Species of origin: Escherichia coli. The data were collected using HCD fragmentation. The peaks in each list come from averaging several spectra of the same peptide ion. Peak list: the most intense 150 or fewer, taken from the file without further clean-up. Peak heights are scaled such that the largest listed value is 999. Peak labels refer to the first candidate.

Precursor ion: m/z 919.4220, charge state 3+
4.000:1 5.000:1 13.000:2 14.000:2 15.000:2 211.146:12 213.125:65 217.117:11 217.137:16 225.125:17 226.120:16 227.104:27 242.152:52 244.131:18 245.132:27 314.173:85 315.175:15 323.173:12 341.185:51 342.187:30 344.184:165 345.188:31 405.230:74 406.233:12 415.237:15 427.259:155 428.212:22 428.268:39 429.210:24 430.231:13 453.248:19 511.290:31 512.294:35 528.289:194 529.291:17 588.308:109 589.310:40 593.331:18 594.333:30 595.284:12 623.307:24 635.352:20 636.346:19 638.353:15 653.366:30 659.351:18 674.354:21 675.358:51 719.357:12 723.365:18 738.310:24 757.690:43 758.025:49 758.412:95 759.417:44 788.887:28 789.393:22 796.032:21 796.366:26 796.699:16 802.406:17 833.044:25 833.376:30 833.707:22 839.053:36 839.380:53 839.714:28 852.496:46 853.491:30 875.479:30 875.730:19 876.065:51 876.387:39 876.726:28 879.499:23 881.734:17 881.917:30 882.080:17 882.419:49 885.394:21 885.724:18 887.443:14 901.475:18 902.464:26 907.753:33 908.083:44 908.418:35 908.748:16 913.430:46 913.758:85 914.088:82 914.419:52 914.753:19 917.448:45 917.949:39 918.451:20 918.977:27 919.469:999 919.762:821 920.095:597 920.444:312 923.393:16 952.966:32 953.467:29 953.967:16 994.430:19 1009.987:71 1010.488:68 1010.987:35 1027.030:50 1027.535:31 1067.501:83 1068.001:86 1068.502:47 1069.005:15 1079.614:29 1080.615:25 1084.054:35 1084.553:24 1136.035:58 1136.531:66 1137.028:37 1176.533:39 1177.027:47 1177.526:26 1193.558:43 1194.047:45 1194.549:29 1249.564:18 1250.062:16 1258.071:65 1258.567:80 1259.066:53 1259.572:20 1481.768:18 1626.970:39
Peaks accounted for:
405.23	y3 +VMR
719.36	y7
723.37	y13^2+
788.89	y14^2+ +M
917.45	y16^2+ +AW
952.97	y17^2+ +A
1009.99	y18^2+ +N
1067.50	y19^2+ +D
1136.04	y20^2+ +H
796.03	y21^3+ +D
1258.07	y22^2+ +E
839.05	y22^3+
881.73	y23^3+ +Q
242.15	b2 +LQ
738.31	b6
923.39	b8 +NA
994.43	b9 +A
1176.53	b21^2+
1249.56	y22-NH3^2+
225.13	b2-NH3
913.43	precursor-H2O^3+
913.76	precursor-NH3^3+
406.23	y3 M+1
789.39	y14^2+ M+1
796.37	y21^3+ M+1
796.70	y21^3+ M+2
839.38	y22^3+ M+1
839.71	y22^3+ M+2
882.08	y23^3+ M+1
882.42	y23^3+ M+2
914.09	precursor-NH3^3+ M+1
914.42	precursor-NH3^3+ M+2
914.75	precursor-NH3^3+ M+3
917.95	y16^2+ M+1
918.45	y16^2+ M+2
953.47	y17^2+ M+1
953.97	y17^2+ M+2
1010.49	y18^2+ M+1
1010.99	y18^2+ M+2
1068.00	y19^2+ M+1
1068.50	y19^2+ M+2
1069.01	y19^2+ M+3
1136.53	y20^2+ M+1
1137.03	y20^2+ M+2
1177.03	b21^2+ M+1
1177.53	b21^2+ M+2
1250.06	y22-NH3^2+ M+1
1258.57	y22^2+ M+1
1259.07	y22^2+ M+2
1259.57	y22^2+ M+3
Peptide: LQEDHDNAAWMAEQLREAGADVMR, 99%
Calculated monoisotopic mass: 2755.2442 Da; Explained intensity: 26%; From protein: Low specificity L-threonine aldolase (ltaE, P75823); Protein positions: 249-272; Protein's organism: Escherichia coli